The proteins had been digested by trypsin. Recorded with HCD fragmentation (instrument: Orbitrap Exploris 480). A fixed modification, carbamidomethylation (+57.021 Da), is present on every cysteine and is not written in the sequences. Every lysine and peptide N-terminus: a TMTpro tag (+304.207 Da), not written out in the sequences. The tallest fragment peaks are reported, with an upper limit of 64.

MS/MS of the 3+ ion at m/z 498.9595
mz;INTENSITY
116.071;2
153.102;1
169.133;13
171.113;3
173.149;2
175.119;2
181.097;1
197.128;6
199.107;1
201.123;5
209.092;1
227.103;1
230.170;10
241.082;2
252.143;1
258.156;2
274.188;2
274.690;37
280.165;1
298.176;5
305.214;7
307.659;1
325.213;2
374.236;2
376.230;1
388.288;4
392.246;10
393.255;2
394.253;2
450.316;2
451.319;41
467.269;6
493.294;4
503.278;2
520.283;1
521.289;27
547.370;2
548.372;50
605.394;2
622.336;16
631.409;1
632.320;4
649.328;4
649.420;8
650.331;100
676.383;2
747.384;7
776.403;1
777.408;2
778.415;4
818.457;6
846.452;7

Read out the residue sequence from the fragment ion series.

Taking the precursor at m/z 498.9595 with its charge of 3+, we get a neutral mass of 1493.857 Da.

Stepping through the y ions from the C-terminus, beginning from water plus a proton (19.018):
y1 451.319: +432.301 = K(+304.21)
y2 548.372: +97.053 = P
y3 649.420: +101.048 = T
From the last y ion to the whole peptide (MH+): 845.44 = a gap that this step does not resolve

Stepping through the b ions from the N-terminus, beginning from a proton (1.007):
b1 392.246: +391.239 = S with the terminal +304.21
b2 521.289: +129.043 = E
b3 650.331: +129.042 = E
b4 747.384: +97.053 = P
b5 846.452: +99.068 = V
Step from the last b ion to MH+ less water: 630.40 = a gap that this step does not resolve

Assigned peptide SEEPVTPK, theoretical mass 1493.859 Da.

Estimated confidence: 99%
Peaks accounted for: 650.331 is b3, 548.372 is y2, 451.319 is y1, 274.690 is y2++, 521.289 is b2, 622.336 is a3, 169.133 is internal-PV-CO, 392.246 is b1, 649.420 is y3, 305.214 is whole tag, 846.452 is b5, 747.384 is b4, 197.128 is internal-PV, 818.457 is a5, 201.123 is internal-VT, 298.176 is internal-PVT, 632.320 is b3-H2O, 171.113 is internal-TP-CO, 503.278 is b2-H2O, 325.213 is y3++, 227.103 is internal-EP, 631.409 is y3-H2O, 181.097 is internal-TP-H2O, 199.107 is internal-TP, 209.092 is internal-EP-H2O, 280.165 is internal-PVT-H2O